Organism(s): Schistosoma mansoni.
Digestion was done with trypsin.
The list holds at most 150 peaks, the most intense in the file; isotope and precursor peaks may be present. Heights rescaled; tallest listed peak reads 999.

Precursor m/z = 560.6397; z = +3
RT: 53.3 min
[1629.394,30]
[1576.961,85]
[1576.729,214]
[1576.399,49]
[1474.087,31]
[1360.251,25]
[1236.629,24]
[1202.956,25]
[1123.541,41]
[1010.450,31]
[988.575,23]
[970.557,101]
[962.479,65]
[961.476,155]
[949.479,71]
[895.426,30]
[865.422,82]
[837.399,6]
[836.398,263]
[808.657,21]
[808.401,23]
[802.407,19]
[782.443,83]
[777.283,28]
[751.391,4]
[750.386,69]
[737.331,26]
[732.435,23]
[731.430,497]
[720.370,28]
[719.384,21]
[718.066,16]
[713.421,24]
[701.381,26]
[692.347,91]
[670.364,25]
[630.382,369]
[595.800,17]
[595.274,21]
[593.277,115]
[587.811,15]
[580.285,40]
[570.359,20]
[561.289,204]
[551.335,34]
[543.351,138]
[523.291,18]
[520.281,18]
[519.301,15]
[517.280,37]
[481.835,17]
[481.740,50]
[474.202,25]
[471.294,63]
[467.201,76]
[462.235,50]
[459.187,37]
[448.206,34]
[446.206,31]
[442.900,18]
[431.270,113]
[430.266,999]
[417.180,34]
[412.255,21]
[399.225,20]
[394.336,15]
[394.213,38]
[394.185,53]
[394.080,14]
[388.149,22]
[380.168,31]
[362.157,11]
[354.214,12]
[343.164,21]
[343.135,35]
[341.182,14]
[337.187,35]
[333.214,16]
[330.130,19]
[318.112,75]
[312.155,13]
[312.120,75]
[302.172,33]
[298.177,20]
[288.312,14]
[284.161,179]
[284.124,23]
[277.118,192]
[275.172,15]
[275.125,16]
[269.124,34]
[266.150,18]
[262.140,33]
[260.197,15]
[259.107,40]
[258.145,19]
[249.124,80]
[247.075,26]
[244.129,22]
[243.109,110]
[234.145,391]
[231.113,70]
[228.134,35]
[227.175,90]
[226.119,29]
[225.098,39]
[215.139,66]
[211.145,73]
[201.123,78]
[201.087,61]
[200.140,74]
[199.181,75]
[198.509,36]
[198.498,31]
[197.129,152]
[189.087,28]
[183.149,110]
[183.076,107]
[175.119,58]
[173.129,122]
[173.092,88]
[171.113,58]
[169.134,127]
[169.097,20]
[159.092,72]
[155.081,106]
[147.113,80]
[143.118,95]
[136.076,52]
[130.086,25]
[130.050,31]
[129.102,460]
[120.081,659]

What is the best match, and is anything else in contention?
FKADMVSGLTSLPVSK [99%]

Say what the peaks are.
{"147.113": "y1", "234.145": "y2", "333.214": "y3", "430.266": "y4", "543.351": "y5", "630.382": "y6", "731.430": "y7", "988.575": "y10", "462.235": "b4", "593.277": "b5", "692.347": "b6", "836.398": "b8", "949.479": "b9", "129.102": "y1-H2O", "130.086": "y1-NH3", "412.255": "y4-H2O", "713.421": "y7-H2O", "970.557": "y10-H2O", "808.401": "a8", "143.118": "int GL-CO", "169.134": "int PV-CO", "171.113": "int GL", "173.129": "int SL-CO", "183.149": "int LP-CO", "189.087": "int TS", "197.129": "int PV", "200.140": "int KA", "201.123": "int SL", "211.145": "int LP", "215.139": "int LT", "226.119": "int VSG-H2O", "244.129": "int VSG", "247.075": "int DM", "258.145": "int SGL", "266.150": "int PVS-H2O", "284.161": "int PVS", "298.177": "int SLP", "302.172": "int LTS", "318.112": "int ADM", "399.225": "int TSLP", "417.180": "int ADMV", "446.206": "int KADM", "120.081": "F immonium", "431.270": "y4 isotope", "732.435": "y7 isotope", "837.399": "b8 isotope"}

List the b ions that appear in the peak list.
b4, b5, b6, b8 and b9.